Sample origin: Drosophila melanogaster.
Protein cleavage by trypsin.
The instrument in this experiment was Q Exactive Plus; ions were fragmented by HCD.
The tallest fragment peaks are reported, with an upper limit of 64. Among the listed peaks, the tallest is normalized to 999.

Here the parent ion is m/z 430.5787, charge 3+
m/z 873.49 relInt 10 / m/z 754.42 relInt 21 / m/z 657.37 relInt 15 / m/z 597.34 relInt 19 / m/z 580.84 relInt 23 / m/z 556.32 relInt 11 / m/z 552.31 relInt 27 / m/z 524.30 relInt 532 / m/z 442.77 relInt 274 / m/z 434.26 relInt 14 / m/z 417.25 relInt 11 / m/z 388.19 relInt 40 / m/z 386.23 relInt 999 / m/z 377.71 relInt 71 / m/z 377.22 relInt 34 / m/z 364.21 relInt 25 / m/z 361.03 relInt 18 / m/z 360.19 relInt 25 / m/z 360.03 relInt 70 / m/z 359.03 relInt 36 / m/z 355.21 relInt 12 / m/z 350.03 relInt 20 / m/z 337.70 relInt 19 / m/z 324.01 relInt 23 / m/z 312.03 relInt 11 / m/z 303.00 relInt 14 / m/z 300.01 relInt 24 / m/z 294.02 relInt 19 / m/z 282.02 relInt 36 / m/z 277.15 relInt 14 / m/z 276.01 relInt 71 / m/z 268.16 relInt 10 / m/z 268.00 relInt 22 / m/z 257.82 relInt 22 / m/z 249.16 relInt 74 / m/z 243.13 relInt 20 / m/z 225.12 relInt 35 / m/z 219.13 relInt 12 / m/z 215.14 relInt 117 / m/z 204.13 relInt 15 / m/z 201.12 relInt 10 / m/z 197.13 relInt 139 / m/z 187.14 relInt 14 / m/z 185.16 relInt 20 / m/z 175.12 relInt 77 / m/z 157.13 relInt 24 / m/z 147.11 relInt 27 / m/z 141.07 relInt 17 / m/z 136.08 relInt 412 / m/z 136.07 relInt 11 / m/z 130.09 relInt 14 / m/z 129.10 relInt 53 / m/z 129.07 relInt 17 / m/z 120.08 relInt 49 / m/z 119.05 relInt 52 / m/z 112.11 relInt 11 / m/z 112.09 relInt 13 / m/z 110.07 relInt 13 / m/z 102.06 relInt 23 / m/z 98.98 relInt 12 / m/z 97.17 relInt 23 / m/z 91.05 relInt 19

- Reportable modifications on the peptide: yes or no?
  Negative.

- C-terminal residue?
  That is arginine (R).

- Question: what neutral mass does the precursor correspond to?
  1288.714 Da; that is (m/z − 1.00728) times 3.

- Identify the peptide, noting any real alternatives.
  {"ELYLPTRIER": 0.99}

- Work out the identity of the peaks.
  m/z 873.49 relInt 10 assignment b7 / m/z 754.42 relInt 21 assignment y6-NH3 / m/z 657.37 relInt 15 assignment y5-NH3 / m/z 597.34 relInt 19 assignment internal PTRIE / m/z 580.84 relInt 23 assignment y9++ / m/z 556.32 relInt 11 assignment y4-NH3 / m/z 552.31 relInt 27 assignment unknown / m/z 524.30 relInt 532 assignment y8++ / m/z 442.77 relInt 274 assignment y7++ / m/z 434.26 relInt 14 assignment y7-NH3++ / m/z 417.25 relInt 11 assignment y3 / m/z 388.19 relInt 40 assignment b3-H2O / m/z 386.23 relInt 999 assignment y6++ / m/z 377.71 relInt 71 assignment y6-NH3++ / m/z 377.22 relInt 34 assignment y6-H2O++ / m/z 364.21 relInt 25 assignment unknown / m/z 361.03 relInt 18 assignment unknown / m/z 360.19 relInt 25 assignment unknown / m/z 360.03 relInt 70 assignment unknown / m/z 359.03 relInt 36 assignment unknown / m/z 355.21 relInt 12 assignment internal PTR / m/z 350.03 relInt 20 assignment unknown / m/z 337.70 relInt 19 assignment y5++ / m/z 324.01 relInt 23 assignment unknown / m/z 312.03 relInt 11 assignment unknown / m/z 303.00 relInt 14 assignment unknown / m/z 300.01 relInt 24 assignment unknown / m/z 294.02 relInt 19 assignment unknown / m/z 282.02 relInt 36 assignment unknown / m/z 277.15 relInt 14 assignment internal LY / m/z 276.01 relInt 71 assignment unknown / m/z 268.16 relInt 10 assignment unknown / m/z 268.00 relInt 22 assignment unknown / m/z 257.82 relInt 22 assignment unknown / m/z 249.16 relInt 74 assignment internal LY-CO / m/z 243.13 relInt 20 assignment b2 / m/z 225.12 relInt 35 assignment b2-H2O / m/z 219.13 relInt 12 assignment unknown / m/z 215.14 relInt 117 assignment a2 / m/z 204.13 relInt 15 assignment unknown / m/z 201.12 relInt 10 assignment unknown / m/z 197.13 relInt 139 assignment unknown / m/z 187.14 relInt 14 assignment unknown / m/z 185.16 relInt 20 assignment unknown / m/z 175.12 relInt 77 assignment y1 / m/z 157.13 relInt 24 assignment unknown / m/z 147.11 relInt 27 assignment unknown / m/z 141.07 relInt 17 assignment unknown / m/z 136.08 relInt 412 assignment imm. Y / m/z 136.07 relInt 11 assignment unknown / m/z 130.09 relInt 14 assignment unknown / m/z 129.10 relInt 53 assignment unknown / m/z 129.07 relInt 17 assignment unknown / m/z 120.08 relInt 49 assignment unknown / m/z 119.05 relInt 52 assignment unknown / m/z 112.11 relInt 11 assignment unknown / m/z 112.09 relInt 13 assignment imm. R-NH3 / m/z 110.07 relInt 13 assignment unknown / m/z 102.06 relInt 23 assignment a1 / m/z 98.98 relInt 12 assignment unknown / m/z 97.17 relInt 23 assignment unknown / m/z 91.05 relInt 19 assignment unknown

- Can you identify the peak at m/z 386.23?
  The annotation at m/z 386.23 is y6++, which stands for the last 6 residues (PTRIER), charge 2+.

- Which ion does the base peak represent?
  The peak at m/z 386.23 comes from y6++, that is, the last 6 residues (PTRIER), charge 2+.

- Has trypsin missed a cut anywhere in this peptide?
  The sequence shows 1: after R7.